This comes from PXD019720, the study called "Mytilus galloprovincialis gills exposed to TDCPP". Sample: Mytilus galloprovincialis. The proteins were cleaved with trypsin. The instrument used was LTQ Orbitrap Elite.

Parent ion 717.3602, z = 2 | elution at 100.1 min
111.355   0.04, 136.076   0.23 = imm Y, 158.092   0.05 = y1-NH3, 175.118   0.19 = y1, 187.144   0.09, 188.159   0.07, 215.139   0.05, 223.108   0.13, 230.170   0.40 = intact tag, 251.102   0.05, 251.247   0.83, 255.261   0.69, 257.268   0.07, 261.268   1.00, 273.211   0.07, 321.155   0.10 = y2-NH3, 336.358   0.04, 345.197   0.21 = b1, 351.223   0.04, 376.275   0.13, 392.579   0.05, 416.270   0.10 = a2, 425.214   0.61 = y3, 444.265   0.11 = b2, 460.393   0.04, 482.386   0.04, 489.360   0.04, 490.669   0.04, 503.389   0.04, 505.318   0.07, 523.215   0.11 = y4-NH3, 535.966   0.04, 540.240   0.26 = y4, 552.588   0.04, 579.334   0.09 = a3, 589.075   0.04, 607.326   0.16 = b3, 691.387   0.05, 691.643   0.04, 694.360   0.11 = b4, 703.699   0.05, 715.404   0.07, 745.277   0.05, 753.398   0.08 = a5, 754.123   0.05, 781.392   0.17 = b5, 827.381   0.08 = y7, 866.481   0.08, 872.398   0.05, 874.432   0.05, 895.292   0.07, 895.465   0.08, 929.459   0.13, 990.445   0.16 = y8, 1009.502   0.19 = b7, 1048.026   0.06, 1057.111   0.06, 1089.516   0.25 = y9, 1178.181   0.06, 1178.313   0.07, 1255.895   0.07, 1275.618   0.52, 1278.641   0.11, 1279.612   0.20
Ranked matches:
1. (tmt)-DVYSSLN(deam)SYR [very high, 99%]
Modified residues: a TMT 6/10/11-plex tag on the N-terminus and deamidation on N7
Formula: C60[13C]4H97N14[15N]O22
Error: +1.5 ppm
Matched intensity: 39%
Cleavages seen: 8 of 9
Taxon: Mytilus galloprovincialis
Precursor neutral mass: 1432.706 Da